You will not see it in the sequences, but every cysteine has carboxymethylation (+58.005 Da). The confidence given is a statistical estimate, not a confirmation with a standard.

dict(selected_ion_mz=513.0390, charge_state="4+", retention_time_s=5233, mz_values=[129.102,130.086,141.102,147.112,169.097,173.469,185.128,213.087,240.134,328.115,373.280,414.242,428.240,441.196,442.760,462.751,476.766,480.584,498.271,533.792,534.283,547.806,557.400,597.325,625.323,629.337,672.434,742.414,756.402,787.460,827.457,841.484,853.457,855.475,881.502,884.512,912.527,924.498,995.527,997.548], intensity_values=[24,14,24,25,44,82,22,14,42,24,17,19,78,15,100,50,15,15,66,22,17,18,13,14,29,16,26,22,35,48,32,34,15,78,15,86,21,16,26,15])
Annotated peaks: y1 +K (147.112) | y3 +LL (373.280) | y5 +LA (557.400) | y6 +D (672.434) | y7 +D (787.460) | y8 +P (884.512) | y8^2+ (442.760) | b3 +KRE (414.242) | b7 (756.402) | b8 +V (855.475) | b8^2+ (428.240) | b9^2+ +P (476.766) | b11^2+ +AA (547.806) | b18^3+ (597.325) | y1-18 (129.102) | y1-17 (130.086) | PA-28 internal (141.102) | PA internal (169.097) | LA internal (185.128) | PD internal (213.087) | PAA internal (240.134) | PDD internal (328.115) | PDDLAL internal (625.323)
Candidates, best first: {"KREEAAAVPAAAPDDLALLK": "99%"}
Formula: C90H153N25O29
Monoisotopic mass: 2048.1266 Da
Taxon: Homo sapiens
Measured neutral mass: 2048.127 Da
Order not shown by the fragments: K1-E3, E4-A7, L16-A17

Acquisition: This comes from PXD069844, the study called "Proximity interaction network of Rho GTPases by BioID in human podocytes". The sample was sourced from Homo sapiens. Sample conditions: material: immortalized podocytes, streptavidin pulldown. Peptides were produced with trypsin as the protease. The instrument was Orbitrap Fusion.